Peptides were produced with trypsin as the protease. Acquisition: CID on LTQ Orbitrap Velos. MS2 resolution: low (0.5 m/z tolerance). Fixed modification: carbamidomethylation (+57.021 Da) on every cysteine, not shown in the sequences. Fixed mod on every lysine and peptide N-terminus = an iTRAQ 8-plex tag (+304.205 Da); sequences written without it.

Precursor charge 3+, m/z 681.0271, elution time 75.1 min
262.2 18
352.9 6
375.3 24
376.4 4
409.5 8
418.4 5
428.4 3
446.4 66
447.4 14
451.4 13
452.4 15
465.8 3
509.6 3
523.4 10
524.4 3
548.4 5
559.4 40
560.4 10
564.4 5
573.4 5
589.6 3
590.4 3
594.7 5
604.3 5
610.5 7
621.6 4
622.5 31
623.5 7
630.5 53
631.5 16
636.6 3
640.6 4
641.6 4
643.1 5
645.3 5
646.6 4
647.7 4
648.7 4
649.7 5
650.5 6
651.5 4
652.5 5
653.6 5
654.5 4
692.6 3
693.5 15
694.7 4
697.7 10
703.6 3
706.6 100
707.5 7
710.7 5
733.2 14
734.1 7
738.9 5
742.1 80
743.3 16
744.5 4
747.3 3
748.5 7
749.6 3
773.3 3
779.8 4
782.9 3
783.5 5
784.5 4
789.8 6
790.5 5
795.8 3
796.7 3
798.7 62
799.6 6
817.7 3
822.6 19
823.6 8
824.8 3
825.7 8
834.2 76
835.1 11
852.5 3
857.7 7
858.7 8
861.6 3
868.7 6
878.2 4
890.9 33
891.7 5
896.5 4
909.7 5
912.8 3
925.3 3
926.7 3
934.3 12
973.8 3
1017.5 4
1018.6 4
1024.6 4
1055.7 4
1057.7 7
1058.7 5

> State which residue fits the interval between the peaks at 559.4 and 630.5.
Delta = 71.1; match: alanine (A) (residue mass 71.0).

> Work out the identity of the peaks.
262.2 y2 +SR | 375.3 y3 +L | 446.4 y4 +A | 559.4 y5 +I | 630.5 y6 +A | 857.7 y8 +NL | 452.4 b1 +F | 523.4 b2 +A | 622.5 b3 +V | 693.5 b4 +A | 822.6 b5 +E | 909.7 b6 +S | 1024.6 b7 +D | 706.6 b10^2+ +CNL | 742.1 b11^2+ +A | 798.7 b12^2+ +I | 834.2 b13^2+ +A | 890.9 b14^2+ +L | 934.3 b15^2+ +S | 428.4 y4-H2O | 697.7 b10-H2O^2+ | 733.2 b11-H2O^2+ | 376.4 y3 isotope | 447.4 y4 isotope | 524.4 b2 isotope | 560.4 y5 isotope | 623.5 b3 isotope | 631.5 y6 isotope | 694.7 b4 isotope | 823.6 b5 isotope

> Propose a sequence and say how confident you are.
FAVAESDCNLAIALSR (near certain)